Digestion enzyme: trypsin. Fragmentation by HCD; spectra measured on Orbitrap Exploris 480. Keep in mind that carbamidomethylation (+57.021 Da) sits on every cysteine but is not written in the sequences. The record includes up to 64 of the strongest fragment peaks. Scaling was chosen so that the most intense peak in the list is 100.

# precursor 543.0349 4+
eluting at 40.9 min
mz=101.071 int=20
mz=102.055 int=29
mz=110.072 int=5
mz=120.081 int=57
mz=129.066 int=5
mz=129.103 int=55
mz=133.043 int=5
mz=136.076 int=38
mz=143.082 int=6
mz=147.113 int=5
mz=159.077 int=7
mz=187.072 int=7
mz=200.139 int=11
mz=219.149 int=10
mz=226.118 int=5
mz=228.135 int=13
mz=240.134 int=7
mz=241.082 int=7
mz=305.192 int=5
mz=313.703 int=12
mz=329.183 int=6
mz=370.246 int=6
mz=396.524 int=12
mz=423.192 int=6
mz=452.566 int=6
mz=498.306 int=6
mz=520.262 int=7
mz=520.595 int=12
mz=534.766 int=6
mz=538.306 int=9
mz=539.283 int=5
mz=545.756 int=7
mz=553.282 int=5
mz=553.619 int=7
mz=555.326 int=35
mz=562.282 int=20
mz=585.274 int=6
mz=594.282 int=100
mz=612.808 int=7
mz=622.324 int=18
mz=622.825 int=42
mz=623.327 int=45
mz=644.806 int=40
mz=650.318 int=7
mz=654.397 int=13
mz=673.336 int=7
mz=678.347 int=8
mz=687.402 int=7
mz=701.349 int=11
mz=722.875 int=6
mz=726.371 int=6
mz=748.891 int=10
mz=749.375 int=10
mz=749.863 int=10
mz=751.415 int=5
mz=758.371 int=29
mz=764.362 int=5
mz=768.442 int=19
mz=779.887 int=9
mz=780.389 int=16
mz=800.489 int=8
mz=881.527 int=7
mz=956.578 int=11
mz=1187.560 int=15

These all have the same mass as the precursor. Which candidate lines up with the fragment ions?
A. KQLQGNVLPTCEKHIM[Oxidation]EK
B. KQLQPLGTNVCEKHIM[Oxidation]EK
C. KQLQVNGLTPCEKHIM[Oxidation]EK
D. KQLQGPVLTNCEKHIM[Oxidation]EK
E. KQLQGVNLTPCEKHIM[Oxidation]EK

E

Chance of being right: 99%
Identified fragments: 101.071 = immonium Q, 102.055 = immonium E, 110.072 = immonium H, 120.081 = b2-H2O++, 129.103 = y1-H2O, 133.043 = immonium C(cam), 147.113 = y1, 200.139 = int. NL-CO, 228.135 = int. NL, 240.134 = b2-NH3, 329.183 = int. NLT, 370.246 = b3, 396.524 = y9+++, 423.192 = y3, 498.306 = b4, 545.756 = y8++, 555.326 = b5, 562.282 = y9-CH4SO++, 585.274 = y9-H2O++, 594.282 = y9++, 612.808 = y10-CH4SO++, 644.806 = y10++, 654.397 = b6, 673.336 = y5, 701.349 = y11++, 726.371 = y12-CH4SO++, 749.863 = y12-NH3++, 751.415 = b7-NH3, 758.371 = y12++, 768.442 = b7, 881.527 = b8, 1187.560 = y9